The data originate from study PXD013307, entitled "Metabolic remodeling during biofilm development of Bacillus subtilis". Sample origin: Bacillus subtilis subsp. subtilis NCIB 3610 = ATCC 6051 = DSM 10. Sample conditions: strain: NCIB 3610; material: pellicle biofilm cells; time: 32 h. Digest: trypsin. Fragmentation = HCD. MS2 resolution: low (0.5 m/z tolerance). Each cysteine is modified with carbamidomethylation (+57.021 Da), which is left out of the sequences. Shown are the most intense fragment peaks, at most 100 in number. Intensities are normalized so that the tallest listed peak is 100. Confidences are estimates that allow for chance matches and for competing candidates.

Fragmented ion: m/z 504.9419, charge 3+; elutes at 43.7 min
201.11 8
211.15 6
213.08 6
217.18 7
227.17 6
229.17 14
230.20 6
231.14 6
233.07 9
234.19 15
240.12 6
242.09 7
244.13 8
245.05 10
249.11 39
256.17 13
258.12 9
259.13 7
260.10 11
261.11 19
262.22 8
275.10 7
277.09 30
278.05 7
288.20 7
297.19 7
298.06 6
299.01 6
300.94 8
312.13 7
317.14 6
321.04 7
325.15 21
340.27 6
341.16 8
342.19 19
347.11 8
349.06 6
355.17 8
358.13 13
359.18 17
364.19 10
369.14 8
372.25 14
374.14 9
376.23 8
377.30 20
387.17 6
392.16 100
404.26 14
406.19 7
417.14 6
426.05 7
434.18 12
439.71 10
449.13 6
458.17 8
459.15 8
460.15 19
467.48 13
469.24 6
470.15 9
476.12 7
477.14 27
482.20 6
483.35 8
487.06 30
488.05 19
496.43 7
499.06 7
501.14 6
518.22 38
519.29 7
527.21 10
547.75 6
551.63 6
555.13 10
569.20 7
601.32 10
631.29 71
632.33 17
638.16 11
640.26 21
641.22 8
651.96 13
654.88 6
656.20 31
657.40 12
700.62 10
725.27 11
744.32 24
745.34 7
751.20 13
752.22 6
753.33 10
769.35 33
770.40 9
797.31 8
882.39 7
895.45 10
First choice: TPPCAELIINSGIK (prob. 99%)
Modifications: only the fixed ones
Chemical formula: C66H113N17O21S
Calculated mass: 1511.8018 Da
Mass error: +1.4 ppm
Intensity explained: 25%
Cleavages seen: 8 of 13
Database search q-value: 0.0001
Protein: Riboflavin biosynthesis protein RibD (ribD, P17618)
Taxon: Bacillus subtilis
Order not fixed by the main ion series: T1-A5, I13-K14
Ion assignments: [(242.09, "y2-H2O"), (260.10, "y2"), (317.14, "y3"), (387.17, "y4-NH3"), (404.26, "y4"), (518.22, "y5"), (519.29, "y5 iso1"), (527.21, "b5"), (631.29, "y6"), (632.33, "y6 iso1"), (638.16, "b6-H2O"), (656.20, "b6"), (657.40, "b6 iso1"), (744.32, "y7"), (745.34, "y7 iso1"), (769.35, "b7"), (770.40, "b7 iso1"), (882.39, "b8")]